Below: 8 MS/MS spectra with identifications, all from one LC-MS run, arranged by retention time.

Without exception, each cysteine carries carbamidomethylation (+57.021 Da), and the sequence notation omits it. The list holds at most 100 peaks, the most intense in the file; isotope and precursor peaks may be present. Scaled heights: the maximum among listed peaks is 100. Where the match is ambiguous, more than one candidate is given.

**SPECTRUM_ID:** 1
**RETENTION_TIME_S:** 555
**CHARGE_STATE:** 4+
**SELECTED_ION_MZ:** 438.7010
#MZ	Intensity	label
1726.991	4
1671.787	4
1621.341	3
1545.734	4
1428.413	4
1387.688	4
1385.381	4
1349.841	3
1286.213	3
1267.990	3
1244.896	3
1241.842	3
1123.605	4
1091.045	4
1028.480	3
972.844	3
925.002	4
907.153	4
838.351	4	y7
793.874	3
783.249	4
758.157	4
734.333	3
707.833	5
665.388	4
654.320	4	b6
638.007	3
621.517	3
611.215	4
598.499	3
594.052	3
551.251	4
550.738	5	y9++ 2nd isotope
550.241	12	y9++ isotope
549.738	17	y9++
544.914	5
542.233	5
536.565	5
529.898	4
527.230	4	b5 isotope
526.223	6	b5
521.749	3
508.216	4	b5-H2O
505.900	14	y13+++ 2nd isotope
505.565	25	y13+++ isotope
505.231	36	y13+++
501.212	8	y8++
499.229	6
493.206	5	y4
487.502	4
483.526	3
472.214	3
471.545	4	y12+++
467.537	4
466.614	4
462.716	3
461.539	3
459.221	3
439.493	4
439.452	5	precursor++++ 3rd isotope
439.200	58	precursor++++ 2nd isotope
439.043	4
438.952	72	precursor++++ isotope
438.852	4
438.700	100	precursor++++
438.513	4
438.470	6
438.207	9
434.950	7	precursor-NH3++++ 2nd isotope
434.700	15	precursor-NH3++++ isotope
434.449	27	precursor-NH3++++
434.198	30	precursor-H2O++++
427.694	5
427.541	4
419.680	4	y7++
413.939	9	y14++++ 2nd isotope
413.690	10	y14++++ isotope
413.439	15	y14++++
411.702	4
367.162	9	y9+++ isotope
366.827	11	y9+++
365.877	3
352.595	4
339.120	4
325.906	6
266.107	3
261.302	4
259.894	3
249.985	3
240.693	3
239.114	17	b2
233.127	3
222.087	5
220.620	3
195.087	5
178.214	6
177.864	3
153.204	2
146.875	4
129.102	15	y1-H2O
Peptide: THTGEKPYGCKECGK
Estimated confidence: 99%
Chemical formula: C72H114N22O25S2
Share of listed intensity explained: 67%
Observed mass: 1750.775 Da

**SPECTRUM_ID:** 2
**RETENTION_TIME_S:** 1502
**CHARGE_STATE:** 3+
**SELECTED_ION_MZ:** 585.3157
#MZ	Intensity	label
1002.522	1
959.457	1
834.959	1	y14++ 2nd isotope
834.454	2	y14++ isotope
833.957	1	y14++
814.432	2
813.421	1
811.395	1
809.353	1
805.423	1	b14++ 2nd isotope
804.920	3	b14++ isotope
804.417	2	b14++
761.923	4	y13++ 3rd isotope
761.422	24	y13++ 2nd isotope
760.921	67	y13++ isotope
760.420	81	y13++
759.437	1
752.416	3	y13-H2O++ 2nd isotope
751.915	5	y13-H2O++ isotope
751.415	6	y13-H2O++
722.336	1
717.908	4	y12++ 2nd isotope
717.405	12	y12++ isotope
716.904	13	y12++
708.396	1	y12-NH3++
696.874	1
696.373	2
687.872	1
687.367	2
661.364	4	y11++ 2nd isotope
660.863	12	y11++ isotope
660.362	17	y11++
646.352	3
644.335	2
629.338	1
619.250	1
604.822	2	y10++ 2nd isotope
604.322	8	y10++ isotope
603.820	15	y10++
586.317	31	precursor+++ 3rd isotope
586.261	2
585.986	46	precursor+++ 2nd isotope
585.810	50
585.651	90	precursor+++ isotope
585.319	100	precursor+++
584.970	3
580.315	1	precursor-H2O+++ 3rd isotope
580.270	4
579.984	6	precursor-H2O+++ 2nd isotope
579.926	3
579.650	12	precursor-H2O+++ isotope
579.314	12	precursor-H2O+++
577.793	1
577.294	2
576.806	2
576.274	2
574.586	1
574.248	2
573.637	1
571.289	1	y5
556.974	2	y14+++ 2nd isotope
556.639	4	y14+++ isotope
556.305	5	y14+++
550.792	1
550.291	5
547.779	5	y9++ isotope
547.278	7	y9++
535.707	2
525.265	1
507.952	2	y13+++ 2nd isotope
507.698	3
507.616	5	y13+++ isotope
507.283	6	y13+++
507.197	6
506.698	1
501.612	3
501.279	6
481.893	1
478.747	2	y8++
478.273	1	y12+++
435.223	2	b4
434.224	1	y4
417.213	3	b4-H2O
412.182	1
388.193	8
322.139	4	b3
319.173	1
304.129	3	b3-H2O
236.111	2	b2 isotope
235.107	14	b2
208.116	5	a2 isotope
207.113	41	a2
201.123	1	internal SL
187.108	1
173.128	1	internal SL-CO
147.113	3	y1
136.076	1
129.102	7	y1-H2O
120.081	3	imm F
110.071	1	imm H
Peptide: SFSLILHQRTHTGEK
Estimated confidence: 99%
Chemical formula: C77H124N24O23
Share of listed intensity explained: 84%
Observed mass: 1752.925 Da

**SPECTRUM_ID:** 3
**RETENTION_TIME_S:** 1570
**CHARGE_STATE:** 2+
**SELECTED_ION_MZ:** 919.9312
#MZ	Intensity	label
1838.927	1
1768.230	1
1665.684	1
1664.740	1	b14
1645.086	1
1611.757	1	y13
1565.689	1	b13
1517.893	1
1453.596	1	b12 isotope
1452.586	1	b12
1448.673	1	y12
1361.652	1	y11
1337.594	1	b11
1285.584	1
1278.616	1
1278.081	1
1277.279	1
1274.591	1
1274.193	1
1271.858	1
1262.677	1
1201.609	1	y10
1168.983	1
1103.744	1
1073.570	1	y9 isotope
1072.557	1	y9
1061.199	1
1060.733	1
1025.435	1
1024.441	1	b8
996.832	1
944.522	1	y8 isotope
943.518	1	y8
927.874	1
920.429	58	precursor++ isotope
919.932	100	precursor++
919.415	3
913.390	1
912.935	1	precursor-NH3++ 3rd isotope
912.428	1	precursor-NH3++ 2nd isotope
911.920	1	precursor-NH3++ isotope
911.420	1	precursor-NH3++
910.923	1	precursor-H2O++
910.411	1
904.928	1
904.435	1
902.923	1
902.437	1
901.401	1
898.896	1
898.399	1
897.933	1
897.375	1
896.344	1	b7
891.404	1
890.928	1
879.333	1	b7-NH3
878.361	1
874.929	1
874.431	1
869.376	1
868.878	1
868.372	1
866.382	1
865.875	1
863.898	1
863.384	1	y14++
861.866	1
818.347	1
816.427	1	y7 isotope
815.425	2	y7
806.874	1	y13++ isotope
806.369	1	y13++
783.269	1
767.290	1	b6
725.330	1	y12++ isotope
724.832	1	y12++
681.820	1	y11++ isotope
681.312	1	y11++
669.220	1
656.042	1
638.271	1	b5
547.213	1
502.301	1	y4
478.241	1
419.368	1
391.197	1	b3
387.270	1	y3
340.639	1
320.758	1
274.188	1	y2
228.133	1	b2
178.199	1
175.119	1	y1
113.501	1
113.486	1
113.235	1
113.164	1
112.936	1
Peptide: INYSCEEKPSEDLVR
Estimated confidence: 99%
Chemical formula: C77H123N21O29S
Share of listed intensity explained: 96%
Observed mass: 1837.848 Da

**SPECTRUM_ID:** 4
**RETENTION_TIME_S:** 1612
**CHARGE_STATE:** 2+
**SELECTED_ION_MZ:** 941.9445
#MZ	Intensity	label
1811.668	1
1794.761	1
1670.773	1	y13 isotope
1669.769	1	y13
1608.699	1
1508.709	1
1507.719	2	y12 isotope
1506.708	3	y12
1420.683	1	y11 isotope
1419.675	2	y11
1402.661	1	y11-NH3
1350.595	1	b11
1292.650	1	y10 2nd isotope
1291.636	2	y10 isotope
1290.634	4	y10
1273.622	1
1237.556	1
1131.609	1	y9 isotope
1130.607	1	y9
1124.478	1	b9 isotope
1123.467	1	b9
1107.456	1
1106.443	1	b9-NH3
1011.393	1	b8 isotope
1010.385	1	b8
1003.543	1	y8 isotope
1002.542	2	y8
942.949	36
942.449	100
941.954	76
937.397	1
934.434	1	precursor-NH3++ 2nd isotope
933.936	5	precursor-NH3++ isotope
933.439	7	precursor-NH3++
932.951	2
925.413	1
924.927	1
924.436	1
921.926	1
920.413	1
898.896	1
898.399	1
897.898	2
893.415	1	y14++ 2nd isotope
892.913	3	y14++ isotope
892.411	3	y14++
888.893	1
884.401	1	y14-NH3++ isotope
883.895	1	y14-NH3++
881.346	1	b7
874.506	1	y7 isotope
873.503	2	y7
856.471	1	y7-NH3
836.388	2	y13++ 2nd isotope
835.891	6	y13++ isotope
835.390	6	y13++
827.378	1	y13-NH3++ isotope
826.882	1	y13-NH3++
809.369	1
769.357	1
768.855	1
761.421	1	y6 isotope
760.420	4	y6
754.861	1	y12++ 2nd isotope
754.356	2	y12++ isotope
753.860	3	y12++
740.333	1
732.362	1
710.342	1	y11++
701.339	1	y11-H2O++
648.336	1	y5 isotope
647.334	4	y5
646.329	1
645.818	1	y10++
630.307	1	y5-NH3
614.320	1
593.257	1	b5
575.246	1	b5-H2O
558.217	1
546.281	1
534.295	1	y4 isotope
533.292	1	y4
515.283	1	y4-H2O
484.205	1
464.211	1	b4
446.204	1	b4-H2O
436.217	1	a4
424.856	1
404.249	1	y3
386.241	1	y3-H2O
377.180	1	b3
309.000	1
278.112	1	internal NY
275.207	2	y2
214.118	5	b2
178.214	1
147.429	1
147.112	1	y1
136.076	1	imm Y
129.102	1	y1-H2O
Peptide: VNYSECQEILNEEKK
Estimated confidence: 99%
Chemical formula: C79H127N21O30S
Share of listed intensity explained: 30%
Observed mass: 1881.874 Da

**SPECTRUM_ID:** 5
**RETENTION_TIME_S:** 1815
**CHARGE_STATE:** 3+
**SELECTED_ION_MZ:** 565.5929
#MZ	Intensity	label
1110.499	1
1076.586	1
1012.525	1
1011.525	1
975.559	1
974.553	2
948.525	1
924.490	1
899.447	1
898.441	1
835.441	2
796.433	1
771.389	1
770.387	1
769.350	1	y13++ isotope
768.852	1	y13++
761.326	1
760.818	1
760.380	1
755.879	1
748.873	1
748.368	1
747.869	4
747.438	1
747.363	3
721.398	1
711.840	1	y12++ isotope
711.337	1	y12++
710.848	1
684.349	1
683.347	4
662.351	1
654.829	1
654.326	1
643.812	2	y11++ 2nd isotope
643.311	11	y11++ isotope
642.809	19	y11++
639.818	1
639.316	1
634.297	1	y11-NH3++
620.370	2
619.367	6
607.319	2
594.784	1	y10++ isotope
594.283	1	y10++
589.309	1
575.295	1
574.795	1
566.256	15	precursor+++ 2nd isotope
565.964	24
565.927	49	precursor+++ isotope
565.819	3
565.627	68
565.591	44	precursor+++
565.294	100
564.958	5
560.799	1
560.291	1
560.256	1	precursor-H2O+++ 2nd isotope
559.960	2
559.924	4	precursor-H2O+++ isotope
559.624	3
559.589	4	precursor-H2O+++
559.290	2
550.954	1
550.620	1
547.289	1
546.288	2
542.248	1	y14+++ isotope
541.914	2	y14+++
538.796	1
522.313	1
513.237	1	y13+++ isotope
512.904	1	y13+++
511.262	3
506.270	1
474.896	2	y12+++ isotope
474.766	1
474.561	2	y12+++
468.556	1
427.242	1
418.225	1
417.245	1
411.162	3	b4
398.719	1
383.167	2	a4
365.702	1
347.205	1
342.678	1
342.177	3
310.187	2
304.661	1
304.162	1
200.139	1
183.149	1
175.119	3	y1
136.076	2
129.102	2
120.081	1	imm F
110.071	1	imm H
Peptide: ASDHPGGGREFFFDR
Estimated confidence: 99%
Chemical formula: C75H103N23O23
Share of listed intensity explained: 38%
Observed mass: 1693.757 Da

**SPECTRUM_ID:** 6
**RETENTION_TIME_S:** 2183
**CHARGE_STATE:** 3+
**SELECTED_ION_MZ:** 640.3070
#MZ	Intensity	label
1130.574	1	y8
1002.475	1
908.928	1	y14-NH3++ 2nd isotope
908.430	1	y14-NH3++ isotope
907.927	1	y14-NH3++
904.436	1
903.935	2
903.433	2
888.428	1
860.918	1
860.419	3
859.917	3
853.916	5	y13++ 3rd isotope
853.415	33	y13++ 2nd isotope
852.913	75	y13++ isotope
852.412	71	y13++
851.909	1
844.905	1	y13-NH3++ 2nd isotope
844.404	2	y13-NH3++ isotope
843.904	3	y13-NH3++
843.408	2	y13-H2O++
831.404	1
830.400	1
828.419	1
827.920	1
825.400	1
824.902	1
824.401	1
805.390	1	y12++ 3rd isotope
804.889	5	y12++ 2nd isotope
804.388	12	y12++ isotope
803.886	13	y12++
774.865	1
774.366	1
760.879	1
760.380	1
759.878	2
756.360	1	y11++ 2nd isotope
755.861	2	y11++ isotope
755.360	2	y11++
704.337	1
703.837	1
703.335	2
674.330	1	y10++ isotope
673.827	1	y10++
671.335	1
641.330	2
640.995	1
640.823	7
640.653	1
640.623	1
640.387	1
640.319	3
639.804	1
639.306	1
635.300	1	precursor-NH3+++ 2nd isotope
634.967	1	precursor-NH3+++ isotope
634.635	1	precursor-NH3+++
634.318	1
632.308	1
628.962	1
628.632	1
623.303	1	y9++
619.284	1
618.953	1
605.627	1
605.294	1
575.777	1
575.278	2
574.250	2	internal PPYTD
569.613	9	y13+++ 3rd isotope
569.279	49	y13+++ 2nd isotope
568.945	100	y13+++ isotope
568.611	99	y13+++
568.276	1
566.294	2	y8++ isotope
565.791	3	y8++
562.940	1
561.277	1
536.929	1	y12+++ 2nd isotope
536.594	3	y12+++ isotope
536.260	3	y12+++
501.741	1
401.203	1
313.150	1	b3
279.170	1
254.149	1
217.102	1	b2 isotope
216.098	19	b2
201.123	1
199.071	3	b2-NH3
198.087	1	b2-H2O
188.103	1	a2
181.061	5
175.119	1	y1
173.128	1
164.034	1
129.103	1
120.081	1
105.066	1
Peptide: SQPPYTDYVSTRWYR
Estimated confidence: 90%
Chemical formula: C88H123N23O26
Share of listed intensity explained: 89%
Observed mass: 1917.899 Da

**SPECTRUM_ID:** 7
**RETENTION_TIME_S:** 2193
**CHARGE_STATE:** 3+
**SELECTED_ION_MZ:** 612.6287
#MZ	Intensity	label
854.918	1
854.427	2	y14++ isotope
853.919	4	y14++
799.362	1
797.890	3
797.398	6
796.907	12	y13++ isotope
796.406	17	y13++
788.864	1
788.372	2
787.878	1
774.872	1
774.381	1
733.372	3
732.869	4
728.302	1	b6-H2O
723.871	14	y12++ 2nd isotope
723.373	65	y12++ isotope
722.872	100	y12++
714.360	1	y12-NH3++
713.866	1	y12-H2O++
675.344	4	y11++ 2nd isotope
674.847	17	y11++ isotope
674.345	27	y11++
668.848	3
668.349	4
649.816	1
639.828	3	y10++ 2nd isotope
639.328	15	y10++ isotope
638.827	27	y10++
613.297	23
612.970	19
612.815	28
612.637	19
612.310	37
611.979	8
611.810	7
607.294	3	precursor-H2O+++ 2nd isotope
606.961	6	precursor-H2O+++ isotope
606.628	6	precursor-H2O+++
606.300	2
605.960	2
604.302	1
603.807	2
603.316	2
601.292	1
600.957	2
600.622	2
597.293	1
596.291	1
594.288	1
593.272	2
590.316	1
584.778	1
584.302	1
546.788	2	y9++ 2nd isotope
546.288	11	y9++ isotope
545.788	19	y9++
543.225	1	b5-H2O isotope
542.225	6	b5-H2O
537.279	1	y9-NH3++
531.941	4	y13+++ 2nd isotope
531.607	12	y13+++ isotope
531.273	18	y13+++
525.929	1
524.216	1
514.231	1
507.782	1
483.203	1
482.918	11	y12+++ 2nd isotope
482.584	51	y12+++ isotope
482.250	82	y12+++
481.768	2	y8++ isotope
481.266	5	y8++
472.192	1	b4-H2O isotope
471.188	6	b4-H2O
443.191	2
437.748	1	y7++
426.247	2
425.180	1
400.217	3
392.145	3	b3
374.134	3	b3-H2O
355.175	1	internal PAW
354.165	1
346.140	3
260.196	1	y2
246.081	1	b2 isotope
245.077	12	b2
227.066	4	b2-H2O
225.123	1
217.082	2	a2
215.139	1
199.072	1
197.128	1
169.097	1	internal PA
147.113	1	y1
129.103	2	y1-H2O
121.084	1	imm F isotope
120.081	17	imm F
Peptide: EDFPAWESCRQGLIK
Estimated confidence: 99%
Chemical formula: C81H122N22O25S
Share of listed intensity explained: 74%
Observed mass: 1834.864 Da

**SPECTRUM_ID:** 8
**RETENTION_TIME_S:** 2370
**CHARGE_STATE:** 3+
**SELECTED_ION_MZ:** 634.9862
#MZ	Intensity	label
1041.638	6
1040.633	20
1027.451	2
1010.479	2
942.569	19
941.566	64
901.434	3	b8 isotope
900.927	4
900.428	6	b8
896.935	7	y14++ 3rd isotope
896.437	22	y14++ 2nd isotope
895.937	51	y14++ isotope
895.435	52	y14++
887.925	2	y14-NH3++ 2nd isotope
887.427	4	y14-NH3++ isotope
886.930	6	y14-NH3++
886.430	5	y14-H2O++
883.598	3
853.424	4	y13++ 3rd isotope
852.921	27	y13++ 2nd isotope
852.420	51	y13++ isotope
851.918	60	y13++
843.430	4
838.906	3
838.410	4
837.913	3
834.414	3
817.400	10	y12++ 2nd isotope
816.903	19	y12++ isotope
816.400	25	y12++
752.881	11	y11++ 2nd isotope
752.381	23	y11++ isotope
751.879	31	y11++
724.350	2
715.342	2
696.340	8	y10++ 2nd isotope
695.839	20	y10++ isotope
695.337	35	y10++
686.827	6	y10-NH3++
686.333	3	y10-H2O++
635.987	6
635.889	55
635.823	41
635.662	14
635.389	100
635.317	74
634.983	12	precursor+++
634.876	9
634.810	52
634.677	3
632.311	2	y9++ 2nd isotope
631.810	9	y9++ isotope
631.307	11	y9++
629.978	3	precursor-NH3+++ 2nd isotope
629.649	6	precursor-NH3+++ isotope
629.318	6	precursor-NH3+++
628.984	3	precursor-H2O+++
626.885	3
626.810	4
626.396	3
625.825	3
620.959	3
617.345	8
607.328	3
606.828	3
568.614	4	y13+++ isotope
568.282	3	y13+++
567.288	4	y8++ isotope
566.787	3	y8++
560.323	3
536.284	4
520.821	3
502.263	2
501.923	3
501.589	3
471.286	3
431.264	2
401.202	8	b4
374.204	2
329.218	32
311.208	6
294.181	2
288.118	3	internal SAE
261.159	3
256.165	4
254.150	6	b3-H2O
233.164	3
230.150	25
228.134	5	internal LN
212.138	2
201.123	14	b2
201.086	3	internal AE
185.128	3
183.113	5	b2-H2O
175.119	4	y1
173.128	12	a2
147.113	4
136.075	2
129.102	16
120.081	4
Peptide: LSAEIQEELNQRWMR
Estimated confidence: 99%
Chemical formula: C81H131N25O26S
Share of listed intensity explained: 48%
Observed mass: 1901.937 Da

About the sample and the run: Sample details: run type: standard. Tandem mass spectra were obtained by HCD. Source: synthetic peptides.